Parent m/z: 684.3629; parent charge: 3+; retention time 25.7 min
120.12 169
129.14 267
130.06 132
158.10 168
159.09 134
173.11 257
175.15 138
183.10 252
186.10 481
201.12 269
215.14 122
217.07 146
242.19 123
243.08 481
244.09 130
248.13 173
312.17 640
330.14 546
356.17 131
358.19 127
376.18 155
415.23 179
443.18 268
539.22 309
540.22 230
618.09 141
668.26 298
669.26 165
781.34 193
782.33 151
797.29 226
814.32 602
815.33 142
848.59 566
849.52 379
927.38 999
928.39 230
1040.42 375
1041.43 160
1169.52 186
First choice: NAGLPAKDFENLLQEVHR 90%
Molecular formula: C90H143N27O28
Matched intensity: 35%
Backbone bonds with an ion: 8 of 17
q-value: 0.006
Measured neutral mass: 2050.067 Da
Fragment assignments:
- imm(F), 120.12
- a2 or y1-NH3, 158.10
- y1, 175.15
- b2, 186.10
- a3, 215.14
- b3, 243.08
- y2, 312.17
- b4, 356.17
- y4, 540.22
- y5, 668.26
- y5 13C, 669.26
- y6, 781.34
- y14 2+, 848.59

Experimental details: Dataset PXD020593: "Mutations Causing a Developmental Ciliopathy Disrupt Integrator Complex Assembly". Organisms in this study: Drosophila melanogaster and Homo sapiens. Recorded for this sample: strain: S2. The proteins had been digested by trypsin. Which instrument? Orbitrap Fusion. MS2 resolution: low (0.5 m/z tolerance).